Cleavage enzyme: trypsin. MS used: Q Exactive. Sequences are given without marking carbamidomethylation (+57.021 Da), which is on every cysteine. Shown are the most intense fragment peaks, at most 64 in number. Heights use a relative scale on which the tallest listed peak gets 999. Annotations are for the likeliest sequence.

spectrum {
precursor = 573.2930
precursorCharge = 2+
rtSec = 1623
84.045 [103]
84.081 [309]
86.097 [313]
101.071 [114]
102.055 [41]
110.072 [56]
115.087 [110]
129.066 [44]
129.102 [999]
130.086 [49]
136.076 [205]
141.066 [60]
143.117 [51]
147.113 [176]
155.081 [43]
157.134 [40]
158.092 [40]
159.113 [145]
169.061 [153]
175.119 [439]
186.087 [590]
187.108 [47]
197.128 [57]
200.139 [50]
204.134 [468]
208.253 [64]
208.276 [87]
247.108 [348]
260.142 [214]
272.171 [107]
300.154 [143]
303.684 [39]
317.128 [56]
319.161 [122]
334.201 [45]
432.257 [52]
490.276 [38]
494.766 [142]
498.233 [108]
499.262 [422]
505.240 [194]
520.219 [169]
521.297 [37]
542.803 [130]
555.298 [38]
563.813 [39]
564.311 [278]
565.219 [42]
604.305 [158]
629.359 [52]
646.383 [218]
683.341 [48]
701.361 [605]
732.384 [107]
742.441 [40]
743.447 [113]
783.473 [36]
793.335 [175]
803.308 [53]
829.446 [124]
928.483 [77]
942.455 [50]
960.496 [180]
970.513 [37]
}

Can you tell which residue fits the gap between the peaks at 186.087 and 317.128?
The gap comes to 131.041. The residue that fits is methionine (M), residue mass 131.040.

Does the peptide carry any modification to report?
No modifications to list.

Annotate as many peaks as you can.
{"Q-NH3 immonium": 84.045, "K-NH3 immonium": 84.081, "Q immonium": 101.071, "y1-H2O": 129.102, "y1-NH3": 130.086, "y1": 147.113, "a2": 158.092, "b2-NH3": 169.061, "b2": 186.087, "y2-NH3": 187.108, "y2": 204.134, "b3": 317.128, "y3": 319.161, "int PVWD": 498.233, "y4": 505.240, "y5": 604.305, "y6": 701.361, "b8": 942.455, "y8": 960.496}

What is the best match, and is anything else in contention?
* GQMKPVWDGK 0.99

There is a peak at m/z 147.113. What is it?
You are looking at y1 at m/z 147.113, which corresponds to the last residue (K), charge 1+.

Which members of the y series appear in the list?
y1, y2, y3, y4, y5, y6 and y8.

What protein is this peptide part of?
Acetyltransferase component of pyruvate dehydrogenase complex (aceF, A0AA89CG53, Burkholderia cepacia), residues 501 to 510 (not unique: other genes encoding it, 17).